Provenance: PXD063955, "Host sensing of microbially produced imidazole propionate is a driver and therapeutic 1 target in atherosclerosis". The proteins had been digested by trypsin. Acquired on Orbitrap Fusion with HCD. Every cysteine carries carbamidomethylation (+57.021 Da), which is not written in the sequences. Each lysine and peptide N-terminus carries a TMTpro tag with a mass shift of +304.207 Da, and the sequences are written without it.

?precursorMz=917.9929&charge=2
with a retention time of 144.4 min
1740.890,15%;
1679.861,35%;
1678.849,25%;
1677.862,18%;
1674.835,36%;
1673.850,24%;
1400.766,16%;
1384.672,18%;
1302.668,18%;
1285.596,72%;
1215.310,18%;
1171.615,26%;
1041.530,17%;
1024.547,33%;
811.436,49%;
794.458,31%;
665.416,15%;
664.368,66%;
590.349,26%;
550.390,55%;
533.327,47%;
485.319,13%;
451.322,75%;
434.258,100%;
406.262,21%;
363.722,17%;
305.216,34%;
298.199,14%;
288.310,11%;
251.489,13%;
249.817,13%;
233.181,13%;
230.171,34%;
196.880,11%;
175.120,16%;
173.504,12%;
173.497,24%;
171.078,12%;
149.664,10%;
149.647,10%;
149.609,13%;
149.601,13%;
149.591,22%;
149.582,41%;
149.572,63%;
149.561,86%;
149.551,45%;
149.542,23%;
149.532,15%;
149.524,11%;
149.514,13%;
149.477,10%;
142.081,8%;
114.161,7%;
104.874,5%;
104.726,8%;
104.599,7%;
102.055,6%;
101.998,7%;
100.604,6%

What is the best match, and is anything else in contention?
EVMFTEEDVK
Confidence in the match: very strong
Also possible: none

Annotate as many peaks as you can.
  451.322 y1
  550.390 y2
  665.416 y3
  794.458 y4
  1024.547 y6
  1171.615 y7
  1302.668 y8
  434.258 b1
  533.327 b2
  664.368 b3
  811.436 b4
  1041.530 b6
  1285.596 b8
  1384.672 b9
  406.262 a1
  102.055 imm. E
  305.216 whole tag

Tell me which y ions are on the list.
y1, y2, y3, y4, y6, y7 and y8.